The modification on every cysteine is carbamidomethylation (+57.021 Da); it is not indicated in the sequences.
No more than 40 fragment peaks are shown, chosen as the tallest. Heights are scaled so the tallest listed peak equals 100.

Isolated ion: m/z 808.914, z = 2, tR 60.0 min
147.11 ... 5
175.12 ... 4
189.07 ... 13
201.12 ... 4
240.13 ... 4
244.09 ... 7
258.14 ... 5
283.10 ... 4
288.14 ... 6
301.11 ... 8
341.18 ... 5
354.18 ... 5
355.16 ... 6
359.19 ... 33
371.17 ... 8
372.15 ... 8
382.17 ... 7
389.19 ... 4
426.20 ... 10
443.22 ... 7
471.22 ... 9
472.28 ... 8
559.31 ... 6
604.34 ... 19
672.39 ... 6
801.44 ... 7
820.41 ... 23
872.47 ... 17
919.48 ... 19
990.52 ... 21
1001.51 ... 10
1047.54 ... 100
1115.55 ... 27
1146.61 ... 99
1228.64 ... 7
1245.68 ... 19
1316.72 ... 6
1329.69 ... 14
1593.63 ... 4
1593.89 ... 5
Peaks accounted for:
175.12,y1 +R
604.34,y5
820.41,y7 +TD
919.48,y8 +V
990.52,y9 +A
1047.54,y10 +G
1146.61,y11 +V
1245.68,y12 +V
1316.72,y13 +A
301.11,b4
372.15,b5 +A
471.22,b6 +V
1228.64,y12-NH3
283.10,b4-H2O
443.22,a6
201.12,internal-VT
244.09,internal-AGD
Match: GAGDAVVGAVTDTLQSR, firm, 99%
Chemical formula: C66H113N21O26 | Matched intensity: 63% | Cleavages seen: 9 of 16 | Neutral mass: 1615.813 Da | Order not fixed by the main ion series: G1-D4, T11-D12, T13-S16
Probable second peptide in the scan: MGVTLNEAELSLPDK [z=2] - y1 147.11, b2 189.07, b3 288.14, y3 359.19, b4 389.19, y4 472.28, y5 559.31, y6 672.39, y7 801.44, y8 872.47, y9 1001.51, y10 1115.55, y12 1329.69

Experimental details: The biological material was derived from Schistosoma mansoni. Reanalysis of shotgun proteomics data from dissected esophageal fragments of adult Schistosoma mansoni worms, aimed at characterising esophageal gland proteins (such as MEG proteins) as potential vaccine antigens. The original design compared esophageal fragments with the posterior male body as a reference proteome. Recorded for this sample: material: esophageal fragment of adult worm; time: adult, 45 days after mouse infection. Enzymatic digestion was performed using trypsin. Spectrometer: Q Exactive HF.